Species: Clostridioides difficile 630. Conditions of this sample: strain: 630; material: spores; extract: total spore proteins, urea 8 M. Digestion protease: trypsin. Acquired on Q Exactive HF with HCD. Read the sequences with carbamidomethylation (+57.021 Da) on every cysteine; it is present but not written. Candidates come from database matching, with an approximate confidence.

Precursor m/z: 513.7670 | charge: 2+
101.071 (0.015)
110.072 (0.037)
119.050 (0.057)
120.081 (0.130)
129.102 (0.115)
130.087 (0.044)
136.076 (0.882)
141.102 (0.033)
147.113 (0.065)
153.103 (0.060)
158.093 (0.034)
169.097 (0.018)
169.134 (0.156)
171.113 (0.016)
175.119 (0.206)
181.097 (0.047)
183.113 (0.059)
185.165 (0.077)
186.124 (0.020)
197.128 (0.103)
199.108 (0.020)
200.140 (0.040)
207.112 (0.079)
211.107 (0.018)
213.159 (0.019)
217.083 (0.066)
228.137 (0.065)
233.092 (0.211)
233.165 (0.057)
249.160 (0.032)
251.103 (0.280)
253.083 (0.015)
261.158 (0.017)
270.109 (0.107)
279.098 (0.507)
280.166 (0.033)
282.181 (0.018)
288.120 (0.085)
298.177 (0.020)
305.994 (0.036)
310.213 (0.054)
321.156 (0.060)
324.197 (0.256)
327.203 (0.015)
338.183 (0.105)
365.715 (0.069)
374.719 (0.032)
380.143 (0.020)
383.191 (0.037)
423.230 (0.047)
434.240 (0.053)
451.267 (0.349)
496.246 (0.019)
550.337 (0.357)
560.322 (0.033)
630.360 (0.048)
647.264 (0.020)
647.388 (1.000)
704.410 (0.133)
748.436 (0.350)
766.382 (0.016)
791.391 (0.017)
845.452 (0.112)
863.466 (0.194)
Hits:
1. YDTPVLYR (99%)
Modified residues: none | Molecular formula: C48H71N11O14 | Precursor mass error: +1.2 ppm | Backbone bonds with an ion: 7 of 7 | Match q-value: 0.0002 | Protein: Indolepyruvate oxidoreductase subunit IorA (iorA, Q181W5) | Measured neutral mass: 1025.519 Da | Stretches of unproven order: none
Peak annotations:
m/z 647.388: y5
m/z 136.076: imm. Y
m/z 279.098: b2
m/z 550.337: y4
m/z 748.436: y6
m/z 451.267: y3
m/z 251.103: a2
m/z 324.197: y5++
m/z 175.119: y1
m/z 863.466: y7
m/z 169.134: int(PV-CO)
m/z 845.452: y7-H2O
m/z 338.183: y2
m/z 197.128: int(PV)
m/z 185.165: int(VL-CO)
m/z 365.715: y6-H2O++
m/z 217.083: int(DT)
m/z 321.156: y2-NH3
m/z 310.213: int(PVL)
m/z 434.240: y3-NH3
m/z 630.360: y5-NH3
m/z 181.097: int(TP-H2O)
m/z 423.230: y7-H2O++
m/z 158.093: y1-NH3
m/z 280.166: int(TPV-H2O)
m/z 374.719: y6++
m/z 380.143: b3
m/z 199.108: int(TP)
m/z 298.177: int(TPV)
m/z 213.159: int(VL)
m/z 171.113: int(TP-CO)